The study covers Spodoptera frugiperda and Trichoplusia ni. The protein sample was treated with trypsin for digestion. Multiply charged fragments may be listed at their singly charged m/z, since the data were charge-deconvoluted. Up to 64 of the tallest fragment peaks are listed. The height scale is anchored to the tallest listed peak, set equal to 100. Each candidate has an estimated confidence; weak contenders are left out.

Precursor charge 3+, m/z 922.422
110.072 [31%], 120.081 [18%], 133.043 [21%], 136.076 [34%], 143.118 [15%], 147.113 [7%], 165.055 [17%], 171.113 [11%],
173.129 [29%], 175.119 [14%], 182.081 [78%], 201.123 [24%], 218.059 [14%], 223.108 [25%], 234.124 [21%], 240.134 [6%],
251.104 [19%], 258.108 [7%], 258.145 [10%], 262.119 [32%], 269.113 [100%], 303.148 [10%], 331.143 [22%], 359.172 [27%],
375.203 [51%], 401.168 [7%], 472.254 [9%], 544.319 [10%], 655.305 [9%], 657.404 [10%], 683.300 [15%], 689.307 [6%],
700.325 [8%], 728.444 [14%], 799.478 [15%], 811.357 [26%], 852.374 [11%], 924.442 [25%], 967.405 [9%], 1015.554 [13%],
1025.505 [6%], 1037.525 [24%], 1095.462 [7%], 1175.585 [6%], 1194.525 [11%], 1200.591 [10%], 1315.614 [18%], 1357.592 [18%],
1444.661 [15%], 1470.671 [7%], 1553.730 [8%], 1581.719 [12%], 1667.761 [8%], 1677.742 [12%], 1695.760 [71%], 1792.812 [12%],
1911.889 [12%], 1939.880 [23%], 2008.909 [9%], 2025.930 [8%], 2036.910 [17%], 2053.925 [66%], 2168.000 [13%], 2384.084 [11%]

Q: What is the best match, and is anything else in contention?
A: SLTDEHQLLYDEHNPFNIC(+57.02)GISY [very high]

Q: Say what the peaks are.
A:
- 182.08: y1
- 269.11: y2
- 201.12: b2
- 683.30: b6
- 811.36: b7
- 924.44: b8
- 1037.53: b9
- 1200.59: b10
- 1315.61: b11
- 1444.66: b12
- 1581.72: b13
- 1695.76: b14
- 1792.81: b15
- 1939.88: b16
- 2053.93: b17
- 251.10: y2-H2O
- 1677.74: b14-H2O
- 2036.91: b17-NH3
- 173.13: a2
- 655.31: a6
- 1553.73: a13
- 1667.76: a14
- 1911.89: a16
- 2025.93: a17
- 143.12: int(GI-CO)
- 171.11: int(GI)
- 218.06: int(C(+57.02)G)
- 234.12: int(FN-CO)
- 240.13: int(GIS-H2O)
- 258.15: int(GIS)
- 262.12: int(FN)
- 331.14: int(IC(+57.02)G)
- 359.17: int(NPF)
- 375.20: int(FNI)
- 472.25: int(PFNI)
- 689.31: int(PFNIC(+57.02)G)
- 110.07: immonium H
- 120.08: immonium F
- 133.04: immonium C(cam)
- 136.08: immonium Y

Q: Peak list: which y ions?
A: y1 and y2.

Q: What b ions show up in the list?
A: b2, b6, b7, b8, b9, b10, b11, b12, b13, b14, b15, b16 and b17.

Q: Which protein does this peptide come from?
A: Coatomer subunit alpha (LOC118270806, A0A9R0DV21, Spodoptera frugiperda), residues 1167 to 1189 (not unique: other genes encoding it, 2).